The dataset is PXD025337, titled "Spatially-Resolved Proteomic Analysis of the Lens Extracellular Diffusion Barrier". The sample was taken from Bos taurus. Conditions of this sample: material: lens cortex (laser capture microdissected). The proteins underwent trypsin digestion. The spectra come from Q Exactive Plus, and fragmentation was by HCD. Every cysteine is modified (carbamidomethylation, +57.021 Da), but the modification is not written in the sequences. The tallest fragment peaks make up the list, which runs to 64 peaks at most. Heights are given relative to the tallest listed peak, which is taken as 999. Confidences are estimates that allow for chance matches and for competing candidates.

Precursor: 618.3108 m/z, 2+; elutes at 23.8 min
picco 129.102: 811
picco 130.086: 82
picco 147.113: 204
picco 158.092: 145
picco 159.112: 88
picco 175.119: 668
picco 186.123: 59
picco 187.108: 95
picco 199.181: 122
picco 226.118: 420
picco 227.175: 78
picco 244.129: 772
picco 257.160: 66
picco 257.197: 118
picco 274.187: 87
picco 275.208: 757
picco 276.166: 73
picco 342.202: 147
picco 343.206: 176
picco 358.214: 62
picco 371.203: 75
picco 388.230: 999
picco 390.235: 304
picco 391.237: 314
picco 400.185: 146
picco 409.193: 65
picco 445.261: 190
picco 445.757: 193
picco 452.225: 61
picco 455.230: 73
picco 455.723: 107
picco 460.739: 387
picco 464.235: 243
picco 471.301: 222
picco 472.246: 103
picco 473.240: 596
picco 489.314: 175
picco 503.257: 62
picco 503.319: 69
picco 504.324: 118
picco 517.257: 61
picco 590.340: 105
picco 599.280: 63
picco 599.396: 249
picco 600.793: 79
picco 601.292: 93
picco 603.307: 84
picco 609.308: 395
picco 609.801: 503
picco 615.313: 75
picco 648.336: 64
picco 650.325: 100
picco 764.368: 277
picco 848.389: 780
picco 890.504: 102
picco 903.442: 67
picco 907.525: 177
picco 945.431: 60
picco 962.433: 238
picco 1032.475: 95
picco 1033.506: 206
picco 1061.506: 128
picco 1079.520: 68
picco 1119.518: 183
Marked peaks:
| m/z | ion |
|---|---|
| 175.119 | y1 +R |
| 274.187 | y2 +V |
| 388.230 | y3 +N |
| 503.257 | y4 +D |
| 650.325 | y5 +F |
| 764.368 | y6 +N |
| 460.739 | y7++ +R |
| 187.108 | b2 +VS |
| 848.389 | b7 |
| 962.433 | b8 +N |
| 1061.506 | b9 +V |
| 158.092 | y1-NH3 |
| 257.160 | y2-NH3 |
| 371.203 | y3-NH3 |
| 903.442 | y7-NH3 |
| 452.225 | y7-NH3++ |
| 1119.518 | y9-NH3 |
| 455.230 | b4-NH3 |
| 159.112 | a2 |
| 1033.506 | a9 |
| 609.308 | p-H2O++ |
| 609.801 | p-NH3++ |
Top candidate: VSERNFDNVR, 99%
PTMs: none
Precursor error: +1.3 ppm
Explained intensity: 41%
Bond coverage: 8 of 9
Protein match: Beta-crystallin A3 (CRYBA1, P11843)
Protein's organism: Bos taurus
Peptide ends: one end was not made by the enzyme